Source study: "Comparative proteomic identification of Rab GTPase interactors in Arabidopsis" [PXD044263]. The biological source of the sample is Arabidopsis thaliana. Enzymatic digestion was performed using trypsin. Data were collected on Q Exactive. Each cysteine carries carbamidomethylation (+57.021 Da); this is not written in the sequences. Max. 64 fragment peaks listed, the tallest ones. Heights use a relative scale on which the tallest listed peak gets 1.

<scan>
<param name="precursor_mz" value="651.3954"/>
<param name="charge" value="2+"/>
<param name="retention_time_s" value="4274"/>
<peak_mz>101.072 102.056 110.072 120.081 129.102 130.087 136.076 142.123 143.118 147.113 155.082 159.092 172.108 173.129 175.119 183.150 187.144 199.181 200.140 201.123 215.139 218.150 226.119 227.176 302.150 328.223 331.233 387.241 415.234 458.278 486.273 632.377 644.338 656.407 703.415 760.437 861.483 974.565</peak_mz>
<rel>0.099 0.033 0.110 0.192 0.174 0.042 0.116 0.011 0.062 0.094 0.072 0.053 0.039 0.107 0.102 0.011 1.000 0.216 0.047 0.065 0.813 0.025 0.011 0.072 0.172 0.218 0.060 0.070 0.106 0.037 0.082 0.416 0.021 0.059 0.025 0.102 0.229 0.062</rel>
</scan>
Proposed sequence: TILITGAPGFLAK (near certain)
Elemental formula: C62H104N14O16; Monoisotopic mass: 1300.7755 Da; Precursor mass error: +0.6 ppm; Explained intensity: 82%; Cleavages seen: 9 of 12; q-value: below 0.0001; Precursor neutral mass: 1300.776 Da
Ions assigned:
imm(F): 120.081
y1-H2O: 129.102
y1-NH3: 130.087
y1: 147.113
internal PG: 155.082
a2: 187.144
internal IL-CO: 199.181
y2-H2O: 200.140
y2-NH3: 201.123
b2: 215.139
y2: 218.150
internal GAP: 226.119
internal IL: 227.176
internal PGF: 302.150
b3: 328.223
y3: 331.233
internal PGFL: 415.234
internal PGFLA: 486.273
y6: 632.377
y7: 703.415
y8: 760.437
y9: 861.483
y10: 974.565